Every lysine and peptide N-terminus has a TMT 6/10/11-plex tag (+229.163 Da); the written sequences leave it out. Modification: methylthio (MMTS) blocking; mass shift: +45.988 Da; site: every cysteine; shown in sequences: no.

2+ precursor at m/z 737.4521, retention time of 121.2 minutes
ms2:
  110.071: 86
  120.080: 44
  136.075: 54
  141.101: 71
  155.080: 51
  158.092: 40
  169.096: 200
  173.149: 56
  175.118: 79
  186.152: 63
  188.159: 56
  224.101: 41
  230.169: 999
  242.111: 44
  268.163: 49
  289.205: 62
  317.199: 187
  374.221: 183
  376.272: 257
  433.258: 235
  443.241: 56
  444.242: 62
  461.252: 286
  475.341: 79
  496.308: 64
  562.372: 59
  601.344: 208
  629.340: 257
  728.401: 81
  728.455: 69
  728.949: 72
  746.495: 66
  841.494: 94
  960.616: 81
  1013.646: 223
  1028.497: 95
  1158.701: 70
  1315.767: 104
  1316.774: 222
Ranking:
  SGSPAVLASVK (prob. 0.99)
Elemental formula: C60[13C]8H118N14[15N]2O19; Theoretical neutral mass: 1472.8968 Da; Backbone bonds with an ion: 9 of 10; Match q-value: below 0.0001; Species: Rattus norvegicus; Residues the ladder does not order: P4-A5
Interpreted peaks:
230.17 whole tag
461.25 b(3)
376.27 y(1)
629.34 b(5)
433.26 a(3)
1013.65 y(8)
601.34 a(5)
169.10 internal PA
317.20 b(1)
374.22 b(2)
841.49 b(7)
475.34 y(2)
141.10 internal PA-CO
746.50 y(5)
289.21 a(1)
562.37 y(3)
443.24 b(3)-H2O
268.16 internal PAV
242.11 internal GSP
224.10 internal GSP-H2O

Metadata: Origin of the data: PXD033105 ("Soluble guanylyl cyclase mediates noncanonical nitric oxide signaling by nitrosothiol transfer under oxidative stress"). The study's record names Mus musculus and Rattus norvegicus. Digestion: trypsin. Note that the instrument was Q Exactive HF.